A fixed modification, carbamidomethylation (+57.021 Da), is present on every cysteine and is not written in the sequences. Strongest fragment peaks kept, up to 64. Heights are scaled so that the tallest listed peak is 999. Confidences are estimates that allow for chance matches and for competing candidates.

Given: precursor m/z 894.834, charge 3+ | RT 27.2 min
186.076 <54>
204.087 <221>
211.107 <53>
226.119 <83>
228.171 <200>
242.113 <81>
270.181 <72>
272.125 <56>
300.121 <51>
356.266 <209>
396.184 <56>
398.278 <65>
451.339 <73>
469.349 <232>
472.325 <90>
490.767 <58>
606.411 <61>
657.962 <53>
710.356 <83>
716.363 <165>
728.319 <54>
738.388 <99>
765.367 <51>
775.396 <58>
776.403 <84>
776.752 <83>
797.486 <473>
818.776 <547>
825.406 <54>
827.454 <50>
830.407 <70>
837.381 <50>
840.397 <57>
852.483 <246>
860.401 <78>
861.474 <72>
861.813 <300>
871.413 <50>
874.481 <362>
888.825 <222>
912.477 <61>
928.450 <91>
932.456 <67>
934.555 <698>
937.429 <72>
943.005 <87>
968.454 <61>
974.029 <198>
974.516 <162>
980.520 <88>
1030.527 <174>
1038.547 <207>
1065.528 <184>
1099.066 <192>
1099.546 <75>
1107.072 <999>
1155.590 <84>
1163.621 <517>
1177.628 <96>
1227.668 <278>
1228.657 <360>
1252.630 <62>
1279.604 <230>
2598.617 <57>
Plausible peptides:
* VKKIHENEKRLEAGDHPVELLAR as its M+1 isotope: fairly confident
Modifications: none
Formula: C117H197N37O35
Calculated mass: 2680.4773 Da
Explained intensity: 61%
Bonds covered: 11 of 22
Protein's organism: Homo sapiens
Stretches of unproven order: N7-E8, K9-E12, A13-D15, P17-E19, L20-R23
Annotation:
  228.171 b2+
  356.266 b3+
  451.339 b4-H2O+
  469.349 b4+
  472.325 y4+
  606.411 b5+
  797.486 y7+
  818.776 y21+++
  852.483 y15++
  861.474 y22+++
  861.813 y22+++ M+1
  874.481 b15++
  888.825 precursor-NH3+++
  934.555 y8+
  943.005 b16++
  974.029 y17++
  1038.547 y18++
  1107.072 y19++
  1163.621 y20++
  1177.628 y11+
  1227.668 y21++

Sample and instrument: Sample from Homo sapiens. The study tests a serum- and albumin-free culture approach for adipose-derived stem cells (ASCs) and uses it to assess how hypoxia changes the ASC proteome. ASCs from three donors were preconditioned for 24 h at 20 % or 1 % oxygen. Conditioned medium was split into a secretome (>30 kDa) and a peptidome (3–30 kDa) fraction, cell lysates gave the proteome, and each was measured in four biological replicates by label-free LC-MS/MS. Recorded for this sample: strain: primary adipose-derived stem cells; medium: StemPro E8 serum- and albumin-free medium; time: 24 h preconditioning; method: nanoUPLC C18 reversed phase, Q Exactive Plus, positive mode, label-free. Digestion of the proteins employed trypsin. Fragmentation | HCD.